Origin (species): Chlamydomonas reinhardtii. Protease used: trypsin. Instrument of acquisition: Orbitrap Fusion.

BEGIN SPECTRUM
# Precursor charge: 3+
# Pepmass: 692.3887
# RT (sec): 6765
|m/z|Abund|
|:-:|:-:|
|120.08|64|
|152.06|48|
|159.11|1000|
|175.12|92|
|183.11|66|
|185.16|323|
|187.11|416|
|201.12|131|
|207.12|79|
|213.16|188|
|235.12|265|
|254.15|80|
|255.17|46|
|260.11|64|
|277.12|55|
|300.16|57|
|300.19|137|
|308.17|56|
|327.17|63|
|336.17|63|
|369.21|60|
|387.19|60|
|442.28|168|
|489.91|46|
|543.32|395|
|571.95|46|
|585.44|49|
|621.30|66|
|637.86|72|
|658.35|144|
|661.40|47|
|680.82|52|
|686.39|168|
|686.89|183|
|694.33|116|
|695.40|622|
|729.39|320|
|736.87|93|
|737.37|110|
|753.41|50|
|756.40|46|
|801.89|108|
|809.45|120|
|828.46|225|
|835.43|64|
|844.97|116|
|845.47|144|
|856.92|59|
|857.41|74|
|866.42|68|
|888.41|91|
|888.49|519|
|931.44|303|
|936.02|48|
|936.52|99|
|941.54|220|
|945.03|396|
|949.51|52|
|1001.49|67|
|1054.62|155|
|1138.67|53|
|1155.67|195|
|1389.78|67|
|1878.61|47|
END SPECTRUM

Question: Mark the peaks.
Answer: y1 +R at 175.12; y4 +PLG at 442.28; y5 +T at 543.32; y6 +D at 658.35; y7 +A at 729.39; y8 +V at 828.46; y9 +L at 941.54; y10 +L at 1054.62; y11 +T at 1155.67; y13 +PH at 1389.78; y13 2+ at 695.40; y15 2+ +LD at 809.45; y16 2+ +A at 844.97; y17 2+ +S at 888.49; y18 2+ +L at 945.03; b2 +SV at 187.11; b3 +L at 300.19; y12-H2O 2+ at 637.86; y18-H2O 2+ at 936.02; y18-NH3 2+ at 936.52; b4-H2O at 369.21; a2 at 159.11; internal-LS-H2O at 183.11; internal-VL-CO at 185.16; internal-LS at 201.12; internal-PH-CO at 207.12; internal-VL at 213.16; internal-PH at 235.12; internal-ALD at 300.16; internal-PHT at 336.17; internal-SALD at 387.19; internal-PHTLLV at 661.40; y16 2+ 13C at 845.47

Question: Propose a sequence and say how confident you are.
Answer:
* SVLSALDPHTLLVADTPLGR | confident

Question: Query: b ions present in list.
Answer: b2 and b3.